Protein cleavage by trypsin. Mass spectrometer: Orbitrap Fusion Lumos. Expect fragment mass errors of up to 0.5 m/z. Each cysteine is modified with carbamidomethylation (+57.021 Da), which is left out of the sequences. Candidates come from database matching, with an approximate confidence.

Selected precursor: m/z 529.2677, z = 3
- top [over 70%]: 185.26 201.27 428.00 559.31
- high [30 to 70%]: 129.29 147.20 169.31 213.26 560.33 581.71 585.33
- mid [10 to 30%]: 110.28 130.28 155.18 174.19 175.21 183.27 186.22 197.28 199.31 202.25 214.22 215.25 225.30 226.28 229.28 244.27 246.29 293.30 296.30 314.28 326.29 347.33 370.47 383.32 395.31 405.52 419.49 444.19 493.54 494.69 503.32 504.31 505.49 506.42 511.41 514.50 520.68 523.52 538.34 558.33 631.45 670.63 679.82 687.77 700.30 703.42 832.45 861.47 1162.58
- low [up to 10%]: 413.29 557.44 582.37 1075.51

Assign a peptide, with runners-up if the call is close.
1. DLDKLDHW[Trp->Kynurenin]PDTVK (90%)

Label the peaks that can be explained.
* 110.28 = imm(H)
* 129.29 = y1-H2O
* 147.20 = y1
* 174.19 = y3²⁺
* 201.27 = a2
* 229.28 = b2 or y2-NH3
* 246.29 = y2
* 293.30 = b5²⁺
* 296.30 = y7³⁺
* 347.33 = y3
* 419.49 = b7²⁺
* 505.49 = b8-H2O²⁺
* 514.50 = b8²⁺
* 523.52 = p-H2O³⁺
* 559.31 = y5
* 560.33 = y5 isotope
* 585.33 = b5
* 679.82 = y11²⁺
* 700.30 = b6

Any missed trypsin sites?
1 found, after K4.